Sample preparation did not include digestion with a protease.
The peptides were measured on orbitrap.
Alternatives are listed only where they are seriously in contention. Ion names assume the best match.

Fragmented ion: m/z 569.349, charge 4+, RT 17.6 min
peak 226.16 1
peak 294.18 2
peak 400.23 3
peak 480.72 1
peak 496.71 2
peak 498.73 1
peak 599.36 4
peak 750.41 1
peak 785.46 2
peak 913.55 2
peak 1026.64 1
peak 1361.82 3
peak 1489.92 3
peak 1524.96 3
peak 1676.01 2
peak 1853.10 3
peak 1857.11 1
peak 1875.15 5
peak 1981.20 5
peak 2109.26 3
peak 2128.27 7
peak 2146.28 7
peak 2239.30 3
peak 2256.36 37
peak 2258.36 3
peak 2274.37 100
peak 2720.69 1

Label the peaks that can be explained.
mz,ion
294.18,y(2)
750.41,y(6)
1361.82,y(11)
1489.92,y(12)
1676.01,y(14)
1875.15,y(16)
400.23,b(3)
599.36,b(5)
785.46,b(7)
913.55,b(8)
1026.64,b(9)
1524.96,b(13)
1853.10,b(16)
1981.20,b(17)
2128.27,b(18)
1857.11,y(16)-18
2274.37,parent

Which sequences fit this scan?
{"RKDAKSVKIKKNKDNVKFK": "confident"}

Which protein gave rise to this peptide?
Large ribosomal subunit protein eL38 (RPL38, P63173), residues 17 to 35.